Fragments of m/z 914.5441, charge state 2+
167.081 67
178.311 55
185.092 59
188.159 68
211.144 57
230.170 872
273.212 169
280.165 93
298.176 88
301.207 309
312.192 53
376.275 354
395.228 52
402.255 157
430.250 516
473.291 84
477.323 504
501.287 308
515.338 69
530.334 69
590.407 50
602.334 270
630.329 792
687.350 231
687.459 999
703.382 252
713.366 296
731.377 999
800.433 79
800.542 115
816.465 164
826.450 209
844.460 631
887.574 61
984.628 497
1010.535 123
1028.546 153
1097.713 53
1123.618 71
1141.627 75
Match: [+229.1629]-AEAETLPSLPITK[+229.1629] - high
Formula: C77[13C]8H144N16[15N]2O25
Mass error: -1.2 ppm
Bonds covered: 12 of 12
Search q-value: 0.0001
Protein match: Bifunctional 3'-phosphoadenosine 5'-phosphosulfate synthase 2 (Papss2, O88428)
Protein's organism: Mus musculus
Neutral mass: 1827.074 Da
Assigned peaks: internal-PS-H2O (167.081), internal-PS (185.092), internal-LP (211.144), whole tag (230.170), a1 (273.212), internal-LPS-H2O (280.165), internal-LPS (298.176), b1 (301.207), internal-TLP (312.192), y1 (376.275), internal-PSLP (395.228), a2 (402.255), b2 (430.250), a3 (473.291), y2 (477.323), b3 (501.287), y3 (590.407), a4 (602.334), b4 (630.329), y4 (687.459), a5 (703.382), b5-H2O (713.366), b5 (731.377), y5 (800.542), a6 (816.465), b6-H2O (826.450), b6 (844.460), y6 (887.574), y7 (984.628), b8-H2O (1010.535), b8 (1028.546), y8 (1097.713), b9-H2O (1123.618), b9 (1141.627)

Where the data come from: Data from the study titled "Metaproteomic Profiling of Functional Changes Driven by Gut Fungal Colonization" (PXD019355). The sample was taken from Mus musculus. Sample conditions: material: jejunal tissue. enzyme=trypsin. Precursors were fragmented using HCD; instrument: Orbitrap Fusion Lumos.